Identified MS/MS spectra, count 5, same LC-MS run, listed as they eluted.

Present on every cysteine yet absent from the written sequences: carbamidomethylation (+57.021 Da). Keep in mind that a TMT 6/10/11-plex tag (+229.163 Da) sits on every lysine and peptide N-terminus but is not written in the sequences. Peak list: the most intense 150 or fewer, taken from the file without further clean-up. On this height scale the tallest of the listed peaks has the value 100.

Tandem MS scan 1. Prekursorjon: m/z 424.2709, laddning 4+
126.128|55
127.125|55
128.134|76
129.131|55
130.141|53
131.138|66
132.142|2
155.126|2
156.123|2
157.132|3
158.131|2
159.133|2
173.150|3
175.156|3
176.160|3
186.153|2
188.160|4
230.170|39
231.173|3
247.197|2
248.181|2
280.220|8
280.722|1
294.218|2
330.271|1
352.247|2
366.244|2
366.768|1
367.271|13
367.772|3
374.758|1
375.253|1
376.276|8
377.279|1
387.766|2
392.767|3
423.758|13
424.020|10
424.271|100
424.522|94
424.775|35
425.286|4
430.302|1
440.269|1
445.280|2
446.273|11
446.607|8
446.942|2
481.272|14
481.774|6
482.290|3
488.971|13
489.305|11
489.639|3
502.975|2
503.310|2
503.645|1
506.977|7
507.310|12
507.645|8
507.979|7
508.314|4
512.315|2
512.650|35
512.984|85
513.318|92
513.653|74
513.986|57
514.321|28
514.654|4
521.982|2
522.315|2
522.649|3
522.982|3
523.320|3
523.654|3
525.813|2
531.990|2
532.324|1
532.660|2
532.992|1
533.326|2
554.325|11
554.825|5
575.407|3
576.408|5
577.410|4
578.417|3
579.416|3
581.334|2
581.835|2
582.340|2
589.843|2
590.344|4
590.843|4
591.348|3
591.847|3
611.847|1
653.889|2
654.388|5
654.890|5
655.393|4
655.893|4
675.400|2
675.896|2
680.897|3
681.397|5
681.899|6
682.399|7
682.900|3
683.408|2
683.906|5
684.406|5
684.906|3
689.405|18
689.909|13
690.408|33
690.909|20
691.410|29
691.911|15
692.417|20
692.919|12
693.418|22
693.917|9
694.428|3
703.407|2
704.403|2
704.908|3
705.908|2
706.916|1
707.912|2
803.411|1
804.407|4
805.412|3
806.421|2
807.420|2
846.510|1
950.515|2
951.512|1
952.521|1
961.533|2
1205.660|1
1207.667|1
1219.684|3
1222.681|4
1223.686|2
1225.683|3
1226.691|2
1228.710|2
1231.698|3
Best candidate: KGSDDKK [90%]
Chemical formula: C63[13C]16H136N14[15N]4O21
Intensity explained: 43%
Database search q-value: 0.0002
Protein: Luc7-like protein 3 (Luc7l3, Q5SUF2)
Peaks accounted for: 376.276 (y1); 367.271 (y2(2+)); 525.813 (y5(2+)); 554.325 (y6(2+)); 294.218 (b1(2+)); 366.244 (b3(2+)); 846.510 (b4); 961.533 (b5); 481.272 (b5(2+)); 440.269 (b6(3+)); 424.271 (p(4+)); 230.170 (tag ion); 126.128 (tag reporter); 127.125 (tag reporter); 128.134 (tag reporter); 129.131 (tag reporter); 130.141 (tag reporter); 131.138 (tag reporter); 132.142 (tag reporter 13C); 231.173 (tag ion 13C); 367.772 (y2(2+) 13C); 377.279 (y1 13C); 424.522 (p(4+) 13C); 424.775 (p(4+) 13C2); 481.774 (b5(2+) 13C); 554.825 (y6(2+) 13C)

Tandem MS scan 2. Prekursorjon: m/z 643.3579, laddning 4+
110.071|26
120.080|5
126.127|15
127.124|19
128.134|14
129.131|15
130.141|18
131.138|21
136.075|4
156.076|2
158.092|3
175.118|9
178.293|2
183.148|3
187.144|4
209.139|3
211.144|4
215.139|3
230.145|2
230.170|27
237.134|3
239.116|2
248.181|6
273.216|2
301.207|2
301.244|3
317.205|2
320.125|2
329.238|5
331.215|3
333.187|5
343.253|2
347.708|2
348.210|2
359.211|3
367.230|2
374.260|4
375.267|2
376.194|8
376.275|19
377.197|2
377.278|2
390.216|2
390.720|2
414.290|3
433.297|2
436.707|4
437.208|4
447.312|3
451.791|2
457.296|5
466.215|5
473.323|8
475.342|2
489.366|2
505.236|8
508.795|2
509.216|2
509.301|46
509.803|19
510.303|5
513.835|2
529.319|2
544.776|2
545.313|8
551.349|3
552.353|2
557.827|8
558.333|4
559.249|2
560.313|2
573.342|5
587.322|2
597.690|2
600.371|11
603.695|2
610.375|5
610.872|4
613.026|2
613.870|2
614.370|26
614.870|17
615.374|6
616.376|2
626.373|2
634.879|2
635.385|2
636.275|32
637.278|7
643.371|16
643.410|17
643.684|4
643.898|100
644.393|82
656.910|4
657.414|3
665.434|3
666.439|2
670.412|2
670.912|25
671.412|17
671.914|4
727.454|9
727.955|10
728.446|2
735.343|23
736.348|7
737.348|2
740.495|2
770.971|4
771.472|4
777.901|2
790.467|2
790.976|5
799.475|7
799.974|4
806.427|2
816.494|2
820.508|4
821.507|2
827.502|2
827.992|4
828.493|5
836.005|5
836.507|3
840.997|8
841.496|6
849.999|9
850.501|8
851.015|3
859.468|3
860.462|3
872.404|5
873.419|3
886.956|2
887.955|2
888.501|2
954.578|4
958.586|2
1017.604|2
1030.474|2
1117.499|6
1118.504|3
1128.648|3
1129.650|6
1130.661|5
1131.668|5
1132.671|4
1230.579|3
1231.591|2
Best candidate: SLDKDPLLLSGTHVMEGSGR [99%]
Chemical formula: C105[13C]8H190N28[15N]2O35S
Intensity explained: 54%
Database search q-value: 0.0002
Peaks accounted for: 175.118 (y1); 376.194 (y4); 505.236 (y5); 636.275 (y6); 735.343 (y7); 872.404 (y8); 436.707 (y8(2+)); 1030.474 (y10); 1117.499 (y11); 559.249 (y11(2+)); 1230.579 (y12); 317.205 (b1); 545.313 (b3); 451.791 (b4(2+)); 1017.604 (b5); 509.301 (b5(2+)); 557.827 (b6(2+)); 614.370 (b7(2+)); 670.912 (b8(2+)); 727.454 (b9(2+)); 770.971 (b10(2+)); 799.475 (b11(2+)); 849.999 (b12(2+)); 158.092 (y1-NH3); 790.467 (b11-H2O(2+)); 790.976 (b11-NH3(2+)); 840.997 (b12-H2O(2+)); 183.148 (internal PL-CO); 209.139 (internal HV-CO); 211.144 (internal PL); 237.134 (internal HV); 239.116 (internal TH); 110.071 (immonium H); 230.170 (tag ion); 126.127 (tag reporter); 127.124 (tag reporter); 128.134 (tag reporter); 129.131 (tag reporter); 130.141 (tag reporter); 131.138 (tag reporter); 377.197 (y4 13C); 437.208 (y8(2+) 13C); 509.803 (b5(2+) 13C); 510.303 (b5(2+) 13C2); 558.333 (b6(2+) 13C); 614.870 (b7(2+) 13C); 615.374 (b7(2+) 13C2); 637.278 (y6 13C); 671.412 (b8(2+) 13C); 671.914 (b8(2+) 13C2); 727.955 (b9(2+) 13C); 736.348 (y7 13C); 737.348 (y7 13C2); 771.472 (b10(2+) 13C); 799.974 (b11(2+) 13C); 841.496 (b12-H2O(2+) 13C); 850.501 (b12(2+) 13C); 1118.504 (y11 13C); 1231.591 (y12 13C)

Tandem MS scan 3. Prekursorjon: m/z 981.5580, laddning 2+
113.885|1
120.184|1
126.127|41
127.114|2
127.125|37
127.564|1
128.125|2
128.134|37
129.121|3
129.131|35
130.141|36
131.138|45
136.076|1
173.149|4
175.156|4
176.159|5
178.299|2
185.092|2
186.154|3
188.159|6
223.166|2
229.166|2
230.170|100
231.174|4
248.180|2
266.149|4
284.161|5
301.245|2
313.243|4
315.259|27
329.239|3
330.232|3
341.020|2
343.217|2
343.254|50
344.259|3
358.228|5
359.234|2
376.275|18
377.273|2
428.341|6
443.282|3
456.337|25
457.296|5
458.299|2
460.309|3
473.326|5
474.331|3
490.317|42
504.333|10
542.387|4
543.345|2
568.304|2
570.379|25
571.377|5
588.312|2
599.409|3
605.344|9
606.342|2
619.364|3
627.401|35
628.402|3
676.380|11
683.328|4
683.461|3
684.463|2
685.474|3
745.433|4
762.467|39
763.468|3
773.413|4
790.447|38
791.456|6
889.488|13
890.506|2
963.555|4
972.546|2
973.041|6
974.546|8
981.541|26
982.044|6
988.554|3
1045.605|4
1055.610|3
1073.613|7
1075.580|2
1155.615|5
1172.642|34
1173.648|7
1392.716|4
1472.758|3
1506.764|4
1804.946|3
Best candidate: LINGYPSVVNADNK [99%]
Chemical formula: C82[13C]8H146N20[15N]2O26
Intensity explained: 74%
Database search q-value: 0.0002
Protein: PAX3- and PAX7-binding protein 1 (Paxbp1, P58501)
Peaks accounted for: 376.275 (y1); 490.317 (y2); 605.344 (y3); 676.380 (y4); 889.488 (y6); 988.554 (y7); 1075.580 (y8); 1172.642 (y9); 1392.716 (y11); 1506.764 (y12); 343.254 (b1); 456.337 (b2); 570.379 (b3); 627.401 (b4); 974.546 (b7); 1073.613 (b8); 588.312 (y3-NH3); 1155.615 (y9-NH3); 1055.610 (b8-H2O); 315.259 (a1); 428.341 (a2); 542.387 (a3); 599.409 (a4); 972.546 (p-H2O(2+)); 973.041 (p-NH3(2+)); 185.092 (internal PS); 266.149 (internal PSV-H2O); 284.161 (internal PSV); 568.304 (internal PSVVNA); 136.076 (immonium Y); 230.170 (tag ion); 126.127 (tag reporter); 127.125 (tag reporter); 128.125 (tag reporter); 128.134 (tag reporter); 129.131 (tag reporter); 130.141 (tag reporter); 131.138 (tag reporter); 231.174 (tag ion 13C); 344.259 (b1 13C); 571.377 (b3 13C); 606.342 (y3 13C); 628.402 (b4 13C); 1173.648 (y9 13C)

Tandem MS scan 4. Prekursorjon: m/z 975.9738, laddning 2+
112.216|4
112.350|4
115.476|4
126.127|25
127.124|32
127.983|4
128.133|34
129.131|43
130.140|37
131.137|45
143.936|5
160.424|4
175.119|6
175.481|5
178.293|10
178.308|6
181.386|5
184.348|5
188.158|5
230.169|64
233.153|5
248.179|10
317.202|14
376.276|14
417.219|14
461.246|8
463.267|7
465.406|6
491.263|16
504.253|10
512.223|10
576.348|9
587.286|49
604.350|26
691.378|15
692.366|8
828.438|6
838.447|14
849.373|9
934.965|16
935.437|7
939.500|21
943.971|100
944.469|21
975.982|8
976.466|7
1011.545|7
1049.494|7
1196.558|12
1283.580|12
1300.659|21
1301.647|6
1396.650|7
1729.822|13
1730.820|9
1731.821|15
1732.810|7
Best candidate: SSSLSFTVFDM[Oxidation]SGQGR [99%]
Chemical formula: C80[13C]4H132N21[15N]O29S
Intensity explained: 70%
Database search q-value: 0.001
Peaks accounted for: 175.119 (y1); 417.219 (y4); 504.253 (y5); 317.202 (b1); 491.263 (b3); 604.350 (b4); 691.378 (b5); 838.447 (b6); 939.500 (b7); 1300.659 (b10); 587.286 (y6-CH4SO); 1049.494 (y10-CH4SO); 463.267 (a3); 943.971 (p-CH4SO(2+)); 230.169 (tag ion); 126.127 (tag reporter); 127.124 (tag reporter); 128.133 (tag reporter); 129.131 (tag reporter); 130.140 (tag reporter); 131.137 (tag reporter); 944.469 (p-CH4SO(2+) 13C)

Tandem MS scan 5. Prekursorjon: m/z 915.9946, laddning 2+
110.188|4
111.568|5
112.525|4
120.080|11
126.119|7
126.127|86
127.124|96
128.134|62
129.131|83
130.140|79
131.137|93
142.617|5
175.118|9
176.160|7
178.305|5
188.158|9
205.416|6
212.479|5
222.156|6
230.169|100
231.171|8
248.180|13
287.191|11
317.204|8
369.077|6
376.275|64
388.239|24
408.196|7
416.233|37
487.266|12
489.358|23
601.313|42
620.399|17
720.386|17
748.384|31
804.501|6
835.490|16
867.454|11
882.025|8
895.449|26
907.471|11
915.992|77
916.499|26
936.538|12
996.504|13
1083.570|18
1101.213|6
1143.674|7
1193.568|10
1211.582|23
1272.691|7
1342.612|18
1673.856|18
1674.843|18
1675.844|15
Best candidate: GEANFFTSQMIK [99%]
Chemical formula: C77[13C]8H133N17[15N]2O23S
Intensity explained: 84%
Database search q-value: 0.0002
Peaks accounted for: 376.275 (y1); 489.358 (y2); 620.399 (y3); 835.490 (y5); 936.538 (y6); 287.191 (b1); 416.233 (b2); 487.266 (b3); 601.313 (b4); 748.384 (b5); 895.449 (b6); 996.504 (b7); 1211.582 (b9); 1193.568 (b9-H2O); 388.239 (a2); 720.386 (a5); 867.454 (a6); 907.471 (p-NH3(2+)); 915.992 (p(2+)); 120.080 (immonium F); 230.169 (tag ion); 126.119 (tag reporter); 126.127 (tag reporter); 127.124 (tag reporter); 128.134 (tag reporter); 129.131 (tag reporter); 130.140 (tag reporter); 131.137 (tag reporter); 231.171 (tag ion 13C); 916.499 (p(2+) 13C)

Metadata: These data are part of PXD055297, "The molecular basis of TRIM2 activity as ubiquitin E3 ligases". Species in the dataset: Homo sapiens and Mus musculus. Sample conditions: method: TMT isobaric labelling, high pH reversed-phase fractionation, nanoLC-MS/MS DDA; fraction: fraction 3. Cleaved with trypsin. The data were collected using HCD fragmentation.